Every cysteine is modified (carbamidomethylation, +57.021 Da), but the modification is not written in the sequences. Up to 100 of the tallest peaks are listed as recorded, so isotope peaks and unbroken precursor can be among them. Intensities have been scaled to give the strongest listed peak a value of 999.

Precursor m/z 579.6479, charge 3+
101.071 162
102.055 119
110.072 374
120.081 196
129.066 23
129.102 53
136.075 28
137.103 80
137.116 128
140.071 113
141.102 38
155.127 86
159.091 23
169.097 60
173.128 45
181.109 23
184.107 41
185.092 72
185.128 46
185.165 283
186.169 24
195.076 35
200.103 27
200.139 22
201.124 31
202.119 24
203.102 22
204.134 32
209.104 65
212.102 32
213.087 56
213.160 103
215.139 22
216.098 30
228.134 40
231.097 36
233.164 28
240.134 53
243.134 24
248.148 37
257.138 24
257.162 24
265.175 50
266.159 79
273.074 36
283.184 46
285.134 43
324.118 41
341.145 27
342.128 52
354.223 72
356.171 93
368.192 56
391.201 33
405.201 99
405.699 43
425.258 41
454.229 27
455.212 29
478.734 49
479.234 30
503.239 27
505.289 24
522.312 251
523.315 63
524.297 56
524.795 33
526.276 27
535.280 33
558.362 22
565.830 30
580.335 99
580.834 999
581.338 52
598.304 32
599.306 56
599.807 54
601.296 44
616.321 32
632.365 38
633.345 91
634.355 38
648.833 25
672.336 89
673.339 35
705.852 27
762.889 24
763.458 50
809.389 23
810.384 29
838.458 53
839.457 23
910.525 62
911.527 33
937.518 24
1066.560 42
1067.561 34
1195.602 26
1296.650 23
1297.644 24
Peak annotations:
- 101.071: a1
- 102.055: immonium E
- 110.072: immonium H
- 120.081: immonium F
- 137.116: y1-H2O
- 141.102: PA-CO internal
- 155.127: y1
- 169.097: PA internal
- 181.109: AH-CO internal
- 200.103: AQ internal
- 202.119: a2
- 203.102: TE-CO internal
- 209.104: AH internal
- 212.102: b2-H2O
- 213.087: b2-NH3
- 215.139: EL-CO internal
- 231.097: TE internal
- 240.134: PAA internal
- 243.134: EL internal
- 257.138: HF-CO internal
- 265.175: y2-H2O
- 266.159: y2-NH3
- 283.184: y2
- 285.134: HF internal
- 341.145: b3-H2O
- 342.128: b3-NH3
- 354.223: y3
- 356.171: FAH internal
- 368.192: QPAA internal
- 405.201: b7-H2O^2+
- 405.699: b7-H2O^2+ isotope
- 425.258: y4
- 454.229: b4-H2O
- 455.212: b4-NH3
- 478.734: b8-H2O^2+
- 479.234: b8-H2O^2+ isotope
- 503.239: FAHF internal
- 505.289: y5-NH3
- 522.312: y5
- 523.315: y5 isotope
- 524.297: y9^2+
- 524.795: y9^2+ isotope
- 526.276: HFIQ internal
- 535.280: b9-H2O^2+
- 599.306: b10-H2O^2+
- 599.807: b10-H2O^2+ isotope
- 601.296: b5-H2O
- 633.345: y11^2+
- 672.336: b6-H2O
- 673.339: b6-H2O isotope
- 763.458: y7
- 809.389: b7-H2O
- 810.384: b7-NH3
- 910.525: y8
- 911.527: y8 isotope
Proposed sequence: QTELFAHFIQPAAQK(+8)
Conf.: very strong, 99%
Formula: C74[13C]6H121N19[15N]2O22; Mass error: +4.7 ppm; From protein: SWI/SNF-related matrix-associated actin-dependent regulator of chromatin subfamily A member 5 (SMARCA5, O60264); Organism: Homo sapiens; Observed mass: 1735.922 Da

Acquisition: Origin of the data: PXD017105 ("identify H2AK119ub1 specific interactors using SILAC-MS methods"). Sampled organism(s): Homo sapiens. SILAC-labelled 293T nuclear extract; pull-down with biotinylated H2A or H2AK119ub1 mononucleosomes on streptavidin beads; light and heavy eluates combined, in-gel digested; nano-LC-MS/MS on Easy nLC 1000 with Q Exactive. Conditions of this sample: strain: HEK293T; material: nuclear extract pull-down; extract: mononucleosome pull-down, in-gel digest; bait: H2AK119ub1 mononucleosome and unmodified H2A mononucleosome mixed. Cleavage enzyme: trypsin. Instrument = Q Exactive; fragmentation = HCD.